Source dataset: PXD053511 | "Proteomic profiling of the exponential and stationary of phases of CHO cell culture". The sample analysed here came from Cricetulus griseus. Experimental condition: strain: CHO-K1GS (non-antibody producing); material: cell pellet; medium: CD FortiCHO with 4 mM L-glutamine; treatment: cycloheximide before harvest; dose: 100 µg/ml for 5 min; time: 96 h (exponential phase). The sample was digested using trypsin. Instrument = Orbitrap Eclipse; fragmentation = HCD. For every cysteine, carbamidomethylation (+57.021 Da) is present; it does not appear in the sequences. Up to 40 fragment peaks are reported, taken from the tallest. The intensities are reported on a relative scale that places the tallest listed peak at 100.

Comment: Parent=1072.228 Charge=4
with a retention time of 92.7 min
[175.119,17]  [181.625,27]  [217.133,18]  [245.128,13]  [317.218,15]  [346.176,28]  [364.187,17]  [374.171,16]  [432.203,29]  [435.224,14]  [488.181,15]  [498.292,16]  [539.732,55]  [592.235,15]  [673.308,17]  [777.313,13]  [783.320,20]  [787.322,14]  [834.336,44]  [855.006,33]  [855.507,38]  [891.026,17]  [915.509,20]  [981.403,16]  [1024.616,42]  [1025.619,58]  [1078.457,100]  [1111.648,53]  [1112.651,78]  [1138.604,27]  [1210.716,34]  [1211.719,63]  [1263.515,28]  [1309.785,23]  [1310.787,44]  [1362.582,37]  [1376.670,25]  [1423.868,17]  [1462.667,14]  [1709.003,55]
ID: TFSHSTEQTEDVPFEFDADSLAFDMGNEPVVAVHQCTK
Conf.: 60%
Fragment annotation: 673.308 -> y5, 1138.604 -> y10, 1462.667 -> y26++, 1263.515 -> b11, 1362.582 -> b12
Probable co-eluting peptide: YTVAPTSLVVSPGQQALLGLK (2+), giving 317.218 -> y3, 364.187 -> b3, 435.224 -> b4, 1024.616 -> y10, 1111.648 -> y11, 1210.716 -> y12, 1309.785 -> y13